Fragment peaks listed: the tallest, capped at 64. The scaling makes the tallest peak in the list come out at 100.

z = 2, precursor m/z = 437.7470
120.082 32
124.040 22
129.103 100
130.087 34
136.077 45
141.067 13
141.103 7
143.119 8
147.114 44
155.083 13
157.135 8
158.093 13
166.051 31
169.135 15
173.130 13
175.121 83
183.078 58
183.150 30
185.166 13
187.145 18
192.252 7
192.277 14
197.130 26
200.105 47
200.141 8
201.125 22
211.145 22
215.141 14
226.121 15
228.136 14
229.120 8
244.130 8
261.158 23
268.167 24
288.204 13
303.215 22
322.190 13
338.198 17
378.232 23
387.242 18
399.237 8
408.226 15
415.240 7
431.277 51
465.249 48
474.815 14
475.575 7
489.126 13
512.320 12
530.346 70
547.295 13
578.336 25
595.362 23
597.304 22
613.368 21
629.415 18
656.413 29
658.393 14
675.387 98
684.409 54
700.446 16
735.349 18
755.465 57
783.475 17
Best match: AQPLGFNK
Confidence in the match: 0.99
Share of listed intensity explained: 37%; Source protein: Low-density lipoprotein receptor-related protein 4 (LRP4, O75096); Species: Homo sapiens; Observed mass: 873.479 Da
Marked peaks: 147.114: y1; 261.158: y2; 408.226: y3; 465.249: y4; 578.336: y5; 675.387: y6; 338.198: y6^2; 200.105: b2; 129.103: y1-H2O; 130.087: y1-NH3; 244.130: y2-NH3; 183.078: b2-NH3; 597.304: b6-NH3; 268.167: internal-PLG; 415.240: internal-PLGF; 120.082: imm F
Apparently also in the isolation window: IRELTAVVQKR/3 at m/z 438.28, with 175.121: y1; 303.215: y2; 399.237: b3; 431.277: y3; 512.320: b4; 530.346: y4; 613.368: b5; 629.415: y5; 684.409: b6; 700.446: y6; 783.475: b7

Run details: Derived from Homo sapiens. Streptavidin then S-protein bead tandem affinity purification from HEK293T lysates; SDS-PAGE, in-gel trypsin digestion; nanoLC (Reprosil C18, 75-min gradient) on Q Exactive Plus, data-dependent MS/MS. Recorded for this sample: strain: HEK293T; material: cells; genotype: stable expression of C-terminal SFB-tagged SLX4IP; treatment: untreated; extract: tandem affinity purification (streptavidin and S-protein beads). The protein sample was treated with trypsin for digestion. The data were collected using HCD fragmentation.